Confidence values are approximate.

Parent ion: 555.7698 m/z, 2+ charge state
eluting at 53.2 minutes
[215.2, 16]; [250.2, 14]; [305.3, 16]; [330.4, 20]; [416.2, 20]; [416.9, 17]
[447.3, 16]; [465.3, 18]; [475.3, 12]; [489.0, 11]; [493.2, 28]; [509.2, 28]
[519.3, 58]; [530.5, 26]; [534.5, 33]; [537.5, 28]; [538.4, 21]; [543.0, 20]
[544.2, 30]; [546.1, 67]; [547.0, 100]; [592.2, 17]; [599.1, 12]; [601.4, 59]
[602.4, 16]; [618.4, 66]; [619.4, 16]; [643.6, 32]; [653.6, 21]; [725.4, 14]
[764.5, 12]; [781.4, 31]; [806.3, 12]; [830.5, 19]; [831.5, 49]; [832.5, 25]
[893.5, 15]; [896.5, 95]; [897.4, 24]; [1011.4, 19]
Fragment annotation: 215.2 = b2 | 305.3 = y3 | 465.3 = a4 | 475.3 = b4-H2O | 493.2 = b4 | 519.3 = y5 | 547.0 = parent-H2O++ | 592.2 = b5 | 601.4 = y6-NH3 | 602.4 = y6-NH3 13C | 618.4 = y6 | 619.4 = y6 13C | 764.5 = y7-NH3 | 781.4 = y7 | 806.3 = b7 | 893.5 = b8 | 896.5 = y8 | 897.4 = y8 13C | 1011.4 = y9
Putative peptide: VDDYVDVSAK
Match probability: 0.99
Modified residues: none | Calculated monoisotopic mass: 1109.5241 Da | Precursor error: +0.9 ppm | Explained intensity: 55% | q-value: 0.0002 | Order taken from the database: D6-V7, A9-K10

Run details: The sample was obtained from Magallana gigas. Experimental condition: material: gill mitochondria; extract: phosphoprotein-enriched mitochondrial proteins. enzyme=trypsin. Peptides were fragmented with CID. Fragment tolerance: 0.5 m/z.